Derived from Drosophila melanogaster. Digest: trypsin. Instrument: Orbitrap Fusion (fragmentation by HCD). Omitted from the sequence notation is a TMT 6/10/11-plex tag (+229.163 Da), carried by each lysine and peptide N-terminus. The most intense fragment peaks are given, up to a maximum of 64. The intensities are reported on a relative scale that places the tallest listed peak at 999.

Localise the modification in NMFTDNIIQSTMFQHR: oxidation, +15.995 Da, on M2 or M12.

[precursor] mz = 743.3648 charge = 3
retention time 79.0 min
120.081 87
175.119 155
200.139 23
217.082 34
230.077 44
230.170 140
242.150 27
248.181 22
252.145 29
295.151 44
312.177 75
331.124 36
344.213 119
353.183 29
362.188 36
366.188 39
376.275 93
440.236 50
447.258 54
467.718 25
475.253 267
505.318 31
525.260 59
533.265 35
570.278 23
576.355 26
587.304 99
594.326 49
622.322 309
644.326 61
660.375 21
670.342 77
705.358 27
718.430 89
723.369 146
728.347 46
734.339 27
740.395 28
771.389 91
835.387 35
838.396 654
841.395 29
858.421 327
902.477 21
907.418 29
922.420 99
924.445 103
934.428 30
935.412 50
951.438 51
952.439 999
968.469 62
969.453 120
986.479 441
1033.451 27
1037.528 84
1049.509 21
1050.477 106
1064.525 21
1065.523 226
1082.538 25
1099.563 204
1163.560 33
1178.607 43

The fragment evidence, b2 at 475.253, b5 at 838.396 and b6 at 952.439, agrees with M12 but not with M2. The answer is M12, corresponding to NMFTDNIIQSTM[+15.9949]FQHR.

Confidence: confident, 99%
Peak identities:
| m/z | ion |
|---|---|
| 120.08 | imm. F |
| 175.12 | y1 |
| 217.08 | internal TD |
| 230.08 | internal DN |
| 230.17 | tag ion |
| 242.15 | internal IQ |
| 295.15 | y2-NH3 |
| 312.18 | y2 |
| 331.12 | internal TDN |
| 344.21 | b1 |
| 440.24 | y3 |
| 447.26 | a2 |
| 475.25 | b2 |
| 570.28 | y4-NH3 |
| 587.30 | y4 |
| 594.33 | a3 |
| 622.32 | b3 |
| 670.34 | y5-CH4SO |
| 705.36 | b4-H2O |
| 723.37 | b4 |
| 734.34 | y5 |
| 771.39 | y6-CH4SO |
| 835.39 | y6 |
| 838.40 | b5 |
| 858.42 | y7-CH4SO |
| 922.42 | y7 |
| 924.45 | a6 |
| 934.43 | b6-H2O |
| 935.41 | b6-NH3 |
| 952.44 | b6 |
| 986.48 | y8-CH4SO |
| 1033.45 | y8-NH3 |
| 1037.53 | a7 |
| 1050.48 | y8 |
| 1065.52 | b7 |
| 1099.56 | y9-CH4SO |
| 1163.56 | y9 |
| 1178.61 | b8 |